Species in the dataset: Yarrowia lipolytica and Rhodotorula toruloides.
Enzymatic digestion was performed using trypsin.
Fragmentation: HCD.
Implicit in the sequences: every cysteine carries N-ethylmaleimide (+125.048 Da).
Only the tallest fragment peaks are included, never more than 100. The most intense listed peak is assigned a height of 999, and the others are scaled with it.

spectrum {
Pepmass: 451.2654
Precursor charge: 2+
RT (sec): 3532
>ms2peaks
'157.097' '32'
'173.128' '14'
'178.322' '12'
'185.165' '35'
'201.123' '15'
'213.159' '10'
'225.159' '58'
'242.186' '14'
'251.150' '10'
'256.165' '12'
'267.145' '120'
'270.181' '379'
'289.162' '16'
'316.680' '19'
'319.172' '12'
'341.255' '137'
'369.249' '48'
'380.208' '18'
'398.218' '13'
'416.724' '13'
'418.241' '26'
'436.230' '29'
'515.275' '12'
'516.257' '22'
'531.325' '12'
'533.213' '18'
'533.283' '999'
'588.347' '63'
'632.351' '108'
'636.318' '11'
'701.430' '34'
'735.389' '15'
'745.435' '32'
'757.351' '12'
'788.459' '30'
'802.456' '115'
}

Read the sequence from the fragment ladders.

In neutral form, the 2+ precursor at m/z 451.2654 has a mass of 900.516 Da.

y series, reading in from the C-terminus, initial value water plus a proton (19.018):
y(n) 289.162: +270.144 = a gap (could be N + R, in either order)
y(n) 436.230: +147.068 = F
y(n) 533.283: +97.053 = P
y(n) 632.351: +99.068 = V
y(n) 745.435: +113.084 = L/I
y(n) 802.456: +57.021 = G
Last y ion to MH+: 99.07 = V

b-ion series, N-terminus onward, starting at 1.007 (a proton):
b(n) 157.097: +156.090 = a gap (could be R, or G + V, in either order)
b(n) 270.181: +113.084 = L/I
b(n) 369.249: +99.068 = V

What the steps support is VGLVPF[270.144]; they leave the rest open. I and L are not distinguished.

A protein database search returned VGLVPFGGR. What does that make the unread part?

270.144 = GGR (calculated 270.144)
The peptide's calculated mass is 900.518 Da.

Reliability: high, 99%
Fragment ions:
- b2, 157.097
- int. LV-CO, 185.165
- int. LV, 213.159
- a3, 242.186
- y5++, 267.145
- b3, 270.181
- y3, 289.162
- y6++, 316.680
- a4, 341.255
- b4, 369.249
- y4, 436.230
- y5-NH3, 516.257
- y5, 533.283
- y6, 632.351
- y7, 745.435
- y8, 802.456